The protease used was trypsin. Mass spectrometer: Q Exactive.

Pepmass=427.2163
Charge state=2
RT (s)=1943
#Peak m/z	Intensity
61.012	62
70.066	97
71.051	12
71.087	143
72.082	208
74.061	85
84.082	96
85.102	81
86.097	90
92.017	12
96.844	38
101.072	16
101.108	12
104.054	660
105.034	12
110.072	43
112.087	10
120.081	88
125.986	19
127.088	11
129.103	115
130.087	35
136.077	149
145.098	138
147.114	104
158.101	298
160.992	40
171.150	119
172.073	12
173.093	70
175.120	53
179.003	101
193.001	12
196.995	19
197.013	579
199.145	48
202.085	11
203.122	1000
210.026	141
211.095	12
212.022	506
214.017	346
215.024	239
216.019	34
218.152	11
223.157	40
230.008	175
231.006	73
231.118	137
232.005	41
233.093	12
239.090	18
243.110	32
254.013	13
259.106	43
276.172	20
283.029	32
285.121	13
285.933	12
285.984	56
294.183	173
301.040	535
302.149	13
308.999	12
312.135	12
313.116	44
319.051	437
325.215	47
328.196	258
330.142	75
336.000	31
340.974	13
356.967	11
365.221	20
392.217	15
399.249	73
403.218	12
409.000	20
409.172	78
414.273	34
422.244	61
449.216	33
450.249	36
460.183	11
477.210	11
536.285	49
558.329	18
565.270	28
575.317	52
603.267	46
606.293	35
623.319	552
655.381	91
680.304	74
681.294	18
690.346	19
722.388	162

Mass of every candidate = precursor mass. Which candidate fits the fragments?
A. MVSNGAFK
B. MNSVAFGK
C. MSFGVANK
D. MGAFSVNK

Which one? A, MVSNGAFK.

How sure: very high, 99%
Ions assigned: imm V = 72.082 | imm K-NH3 = 84.082 | imm K = 101.108 | imm M = 104.054 | imm F = 120.081 | y1-H2O = 129.103 | y1-NH3 = 130.087 | y1 = 147.114 | a2 = 203.122 | b2 = 231.118 | int. NGA = 243.110 | int. SNG = 259.106 | y2-H2O = 276.172 | y2 = 294.183 | int. SNGA = 330.142 | y3 = 365.221 | y4 = 422.244 | y5 = 536.285 | y6-NH3 = 606.293 | y6 = 623.319 | y7 = 722.388